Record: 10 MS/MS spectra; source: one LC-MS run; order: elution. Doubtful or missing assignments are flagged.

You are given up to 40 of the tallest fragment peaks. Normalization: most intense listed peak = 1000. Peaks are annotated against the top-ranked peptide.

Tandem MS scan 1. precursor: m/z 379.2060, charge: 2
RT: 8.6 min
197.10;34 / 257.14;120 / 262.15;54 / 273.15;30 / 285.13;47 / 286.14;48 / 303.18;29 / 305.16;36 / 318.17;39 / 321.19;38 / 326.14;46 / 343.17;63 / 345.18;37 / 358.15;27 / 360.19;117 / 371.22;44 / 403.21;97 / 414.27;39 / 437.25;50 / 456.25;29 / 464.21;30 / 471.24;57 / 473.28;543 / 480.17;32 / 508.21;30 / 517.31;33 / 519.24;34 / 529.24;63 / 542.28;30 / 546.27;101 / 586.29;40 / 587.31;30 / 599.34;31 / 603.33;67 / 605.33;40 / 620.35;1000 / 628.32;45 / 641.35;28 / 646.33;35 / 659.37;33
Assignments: 257.14 (a2), 273.15 (y3), 285.13 (b2), 343.17 (y4-NH3), 360.19 (y4), 456.25 (y5-NH3), 473.28 (y5), 542.28 (b5), 603.33 (y6-NH3), 620.35 (y6)
Proposed sequence: HFLSGS(-h2o)K
Probability: 85%

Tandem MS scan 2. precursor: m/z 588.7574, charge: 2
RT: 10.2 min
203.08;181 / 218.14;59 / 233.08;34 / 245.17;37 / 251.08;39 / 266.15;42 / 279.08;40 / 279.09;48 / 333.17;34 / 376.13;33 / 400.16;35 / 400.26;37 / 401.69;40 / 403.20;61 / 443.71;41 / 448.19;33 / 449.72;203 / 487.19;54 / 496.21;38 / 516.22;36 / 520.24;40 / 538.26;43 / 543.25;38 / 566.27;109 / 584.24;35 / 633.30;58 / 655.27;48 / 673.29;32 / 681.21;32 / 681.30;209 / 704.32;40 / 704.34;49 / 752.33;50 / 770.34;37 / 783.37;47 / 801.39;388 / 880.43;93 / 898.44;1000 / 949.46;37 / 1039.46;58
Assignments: 251.08 (a2), 266.15 (internal-PPA), 279.09 (b2), 333.17 (y3), 376.13 (b3), 449.72 (y8(2+)), 487.19 (internal-AHYD), 566.27 (internal-PPAHY), 633.30 (y5), 681.30 (b6), 704.34 (y6), 783.37 (y7-H2O), 801.39 (y7), 880.43 (y8-H2O), 898.44 (y8)
Proposed sequence: MM(ox)PPAHYDAK
Probability: 50%
Alternative assignments: M(ox)MPPAHYDAK [50%]
Localization is not certain.

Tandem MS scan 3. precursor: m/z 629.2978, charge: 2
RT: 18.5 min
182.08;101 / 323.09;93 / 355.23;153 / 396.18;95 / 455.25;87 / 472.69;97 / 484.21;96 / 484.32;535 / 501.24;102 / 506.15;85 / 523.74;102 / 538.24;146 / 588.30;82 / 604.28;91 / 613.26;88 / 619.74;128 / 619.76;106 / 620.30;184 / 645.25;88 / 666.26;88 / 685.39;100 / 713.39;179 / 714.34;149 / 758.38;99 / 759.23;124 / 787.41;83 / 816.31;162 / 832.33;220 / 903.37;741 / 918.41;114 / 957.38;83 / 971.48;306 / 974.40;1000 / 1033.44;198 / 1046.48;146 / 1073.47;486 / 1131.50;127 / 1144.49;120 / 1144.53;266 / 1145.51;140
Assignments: none
Proposed sequence: unknown

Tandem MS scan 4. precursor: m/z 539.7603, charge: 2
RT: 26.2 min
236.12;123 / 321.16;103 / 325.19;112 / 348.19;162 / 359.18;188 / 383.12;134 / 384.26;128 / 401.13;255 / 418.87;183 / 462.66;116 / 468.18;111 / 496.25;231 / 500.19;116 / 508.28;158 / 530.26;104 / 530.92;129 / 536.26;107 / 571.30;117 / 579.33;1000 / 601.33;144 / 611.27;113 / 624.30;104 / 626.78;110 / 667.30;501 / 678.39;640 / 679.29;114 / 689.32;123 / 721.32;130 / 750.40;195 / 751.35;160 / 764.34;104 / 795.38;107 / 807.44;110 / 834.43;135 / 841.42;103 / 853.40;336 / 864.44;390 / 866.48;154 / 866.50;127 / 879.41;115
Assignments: 383.12 (b4-H2O), 401.13 (b4), 496.25 (y9(2+)), 500.19 (b5), 579.33 (y5), 678.39 (y6), 807.44 (y7)
Proposed sequence: SD(-h2o)SEVAGYIR
Probability: 40%
Alternative assignments: SDS(-h2o)EVAGYIR [30%]; S(-h2o)DSEVAGYIR [20%]
Localization is not certain.

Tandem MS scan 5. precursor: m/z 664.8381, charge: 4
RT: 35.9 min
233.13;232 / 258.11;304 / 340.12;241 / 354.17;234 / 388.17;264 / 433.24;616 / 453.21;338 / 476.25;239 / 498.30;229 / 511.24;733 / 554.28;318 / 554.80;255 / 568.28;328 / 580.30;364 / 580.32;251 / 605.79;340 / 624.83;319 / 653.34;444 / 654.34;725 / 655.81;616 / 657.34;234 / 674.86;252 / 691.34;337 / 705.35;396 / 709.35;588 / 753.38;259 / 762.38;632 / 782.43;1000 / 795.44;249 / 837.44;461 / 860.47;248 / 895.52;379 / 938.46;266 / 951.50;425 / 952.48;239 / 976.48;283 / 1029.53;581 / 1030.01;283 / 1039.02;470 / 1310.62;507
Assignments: 340.12 (b3), 453.21 (b4), 476.25 (y7(2+)), 511.24 (b10(2+)), 580.30 (y4), 655.81 (y10(2+)), 691.34 (y5-H2O), 705.35 (y11(2+)), 709.35 (y5), 753.38 (y12-NH3(2+)), 837.44 (y6), 951.50 (y7), 1030.01 (b19-H2O(2+)), 1039.02 (b19(2+)), 1310.62 (y10)
Proposed sequence: SHDLKPN(deam)GGNILVTEENKEEYIR
Probability: 65%
Alternative assignments: SHDLKPNGGN(deam)ILVTEENKEEYIR [15%]; SHDLKPNGGNILVTEENKEEYIR as its M+1 isotope [5%]

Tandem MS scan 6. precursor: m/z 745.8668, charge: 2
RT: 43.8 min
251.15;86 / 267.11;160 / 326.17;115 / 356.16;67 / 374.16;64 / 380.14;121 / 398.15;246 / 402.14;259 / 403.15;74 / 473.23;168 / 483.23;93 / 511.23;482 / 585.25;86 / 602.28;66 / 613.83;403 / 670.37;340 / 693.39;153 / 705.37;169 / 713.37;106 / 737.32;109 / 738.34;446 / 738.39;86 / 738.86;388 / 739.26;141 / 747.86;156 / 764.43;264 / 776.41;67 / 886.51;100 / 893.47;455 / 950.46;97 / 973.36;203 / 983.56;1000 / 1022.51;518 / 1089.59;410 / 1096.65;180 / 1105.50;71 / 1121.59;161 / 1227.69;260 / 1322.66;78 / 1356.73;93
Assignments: 402.14 (b3), 613.83 (y11(2+)), 670.37 (y12(2+)), 1089.59 (y10)
Proposed sequence: C(triox)LHPLANETFVAK
Probability: 40%

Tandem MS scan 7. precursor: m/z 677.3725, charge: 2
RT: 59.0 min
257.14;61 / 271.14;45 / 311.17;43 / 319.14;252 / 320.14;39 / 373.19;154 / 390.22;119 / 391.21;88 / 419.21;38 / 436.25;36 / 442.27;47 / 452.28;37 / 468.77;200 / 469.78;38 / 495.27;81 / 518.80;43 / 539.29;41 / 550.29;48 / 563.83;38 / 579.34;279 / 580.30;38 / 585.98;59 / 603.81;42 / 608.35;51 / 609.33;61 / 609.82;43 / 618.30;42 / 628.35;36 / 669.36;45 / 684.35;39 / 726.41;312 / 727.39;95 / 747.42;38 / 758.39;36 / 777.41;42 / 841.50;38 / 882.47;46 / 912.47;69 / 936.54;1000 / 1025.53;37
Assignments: 319.14 (b3), 442.27 (y4), 468.77 (y8(2+)), 495.27 (internal-PIFH), 579.34 (y5), 608.35 (internal-PIFHI), 628.35 (b6), 726.41 (y6), 758.39 (b7-NH3), 912.47 (b8), 936.54 (y8)
Proposed sequence: FGNVPIFHIPGR
Probability: 90%

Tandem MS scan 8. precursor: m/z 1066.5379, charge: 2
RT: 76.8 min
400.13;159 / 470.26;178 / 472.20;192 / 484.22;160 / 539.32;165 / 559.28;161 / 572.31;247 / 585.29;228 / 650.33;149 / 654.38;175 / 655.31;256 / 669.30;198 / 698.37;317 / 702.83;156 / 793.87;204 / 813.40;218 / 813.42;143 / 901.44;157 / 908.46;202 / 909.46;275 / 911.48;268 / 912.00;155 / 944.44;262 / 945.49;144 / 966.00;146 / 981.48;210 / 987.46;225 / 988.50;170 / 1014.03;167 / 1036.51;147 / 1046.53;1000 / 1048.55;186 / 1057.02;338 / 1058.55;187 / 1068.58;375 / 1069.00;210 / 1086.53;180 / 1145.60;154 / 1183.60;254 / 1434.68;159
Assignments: 470.26 (b5), 585.29 (b6), 650.33 (y6), 698.37 (b7), 813.40 (b8), 981.48 (y19(2+)), 987.46 (b10), 1046.53 (y10), 1086.53 (b11), 1145.60 (y11), 1183.60 (b12), 1434.68 (y14)
Proposed sequence: GILDADLDSSVPADIISSTDK
Probability: 90%

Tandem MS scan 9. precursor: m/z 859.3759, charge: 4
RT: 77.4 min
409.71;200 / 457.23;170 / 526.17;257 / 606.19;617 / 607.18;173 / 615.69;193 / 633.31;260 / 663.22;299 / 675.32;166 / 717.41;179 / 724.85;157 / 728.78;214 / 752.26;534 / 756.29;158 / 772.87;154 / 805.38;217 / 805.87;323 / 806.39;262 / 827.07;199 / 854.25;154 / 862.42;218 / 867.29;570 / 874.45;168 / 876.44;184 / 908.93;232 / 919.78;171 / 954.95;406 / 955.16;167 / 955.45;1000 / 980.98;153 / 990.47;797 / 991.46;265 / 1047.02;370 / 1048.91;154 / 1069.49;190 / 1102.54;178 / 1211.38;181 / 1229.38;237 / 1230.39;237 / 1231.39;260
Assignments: 606.19 (b9-H2O(2+)), 752.26 (b5), 805.38 (y13(2+)), 867.29 (b6), 954.95 (y16(2+)), 990.47 (y17(2+)), 1047.02 (y18(2+)), 1211.38 (b9-H2O), 1229.38 (b9), 1230.39 (b9 iso1), 1231.39 (b9 iso2)
Proposed sequence: HFC(cam)C(cam)FDC(cam)DSILAGEIYVMVNDKPVC(cam)KPC(cam)
Probability: 90%

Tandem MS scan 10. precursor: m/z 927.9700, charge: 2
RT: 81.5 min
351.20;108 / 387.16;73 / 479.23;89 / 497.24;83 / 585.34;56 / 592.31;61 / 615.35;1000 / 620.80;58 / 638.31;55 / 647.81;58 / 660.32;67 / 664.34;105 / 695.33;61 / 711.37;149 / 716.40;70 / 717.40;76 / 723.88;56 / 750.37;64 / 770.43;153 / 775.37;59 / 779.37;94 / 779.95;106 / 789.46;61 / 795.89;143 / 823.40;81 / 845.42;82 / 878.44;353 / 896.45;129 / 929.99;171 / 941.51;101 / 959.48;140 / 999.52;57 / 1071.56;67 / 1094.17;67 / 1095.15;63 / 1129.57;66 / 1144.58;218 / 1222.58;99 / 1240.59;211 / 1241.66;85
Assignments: 351.20 (internal-PPVG), 479.23 (b4-H2O), 497.24 (b4), 592.31 (b5-H2O), 615.35 (y6), 711.37 (b6), 716.40 (y7), 750.37 (b7-H2O), 878.44 (b8-H2O), 896.45 (b8), 959.48 (y10), 1144.58 (y12), 1222.58 (b12-H2O), 1240.59 (b12)
Proposed sequence: VFYSITGQGADTPPVGVF
Probability: 90%

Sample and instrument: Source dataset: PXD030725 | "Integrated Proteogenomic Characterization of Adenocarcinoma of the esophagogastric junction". Derived from Homo sapiens. Recorded for this sample: material: esophagogastric junction tissue. Digestion enzyme: trypsin. The instrument was autoflex.